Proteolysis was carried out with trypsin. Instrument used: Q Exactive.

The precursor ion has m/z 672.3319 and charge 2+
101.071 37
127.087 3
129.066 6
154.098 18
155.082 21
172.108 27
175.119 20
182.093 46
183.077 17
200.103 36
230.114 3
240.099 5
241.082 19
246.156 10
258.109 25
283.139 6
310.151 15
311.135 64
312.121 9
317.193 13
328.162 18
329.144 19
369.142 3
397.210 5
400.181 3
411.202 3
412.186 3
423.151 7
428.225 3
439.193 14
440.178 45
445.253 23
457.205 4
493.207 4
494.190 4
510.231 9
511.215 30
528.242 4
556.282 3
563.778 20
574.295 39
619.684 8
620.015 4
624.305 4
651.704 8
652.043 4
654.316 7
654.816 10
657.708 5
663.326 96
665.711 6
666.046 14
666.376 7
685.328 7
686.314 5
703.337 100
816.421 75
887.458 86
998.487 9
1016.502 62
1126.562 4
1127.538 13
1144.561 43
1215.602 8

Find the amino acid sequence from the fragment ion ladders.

In neutral form, the 2+ precursor at m/z 672.3319 has a mass of 1342.649 Da.

y series, read from the C-terminus, starting from water plus a proton (19.018):
y1 175.119: +156.101 = R
y2 246.156: +71.037 = A
y3 317.193: +71.037 = A
y4 445.253: +128.060 = Q
y5 574.295: +129.042 = E
y6 703.337: +129.042 = E
y7 816.421: +113.084 = L/I
y8 887.458: +71.037 = A
y9 1016.502: +129.044 = E
y10 1144.561: +128.059 = Q
y11 1215.602: +71.041 = A
The gap from the last y ion to the whole peptide (MH+) is 128.05, which corresponds to Q

Beginning at a proton (1.007), read the b ions from the N-terminus:
b2 200.103: +199.096 = a gap that may be A + Q (this step gives no order)
b3 328.162: +128.059 = Q
b4 457.205: +129.043 = E
b5 528.242: +71.037 = A

The matched peptide is QAQEAIEEQAAR, calculated mass 1342.648 Da. These steps cannot tell L from I.

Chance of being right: 99%
Fragment assignments:
101.071: a1
172.108: a2
175.119: y1
182.093: b2-H2O
183.077: b2-NH3
200.103: b2
230.114: int(QE-CO)
240.099: int(QE-H2O)
246.156: y2
258.109: int(QE)
310.151: b3-H2O
311.135: b3-NH3
317.193: y3
328.162: b3
329.144: int(AQE)
400.181: int(AQEA)
428.225: y4-NH3
439.193: b4-H2O
440.178: b4-NH3
445.253: y4
457.205: b4
510.231: b5-H2O
511.215: b5-NH3
528.242: b5
556.282: y5-H2O
563.778: y10-H2O++
574.295: y5
624.305: b6-NH3
663.326: prec-H2O++
685.328: y6-H2O
686.314: y6-NH3
703.337: y6
816.421: y7
887.458: y8
998.487: y9-H2O
1016.502: y9
1127.538: y10-NH3
1144.561: y10
1215.602: y11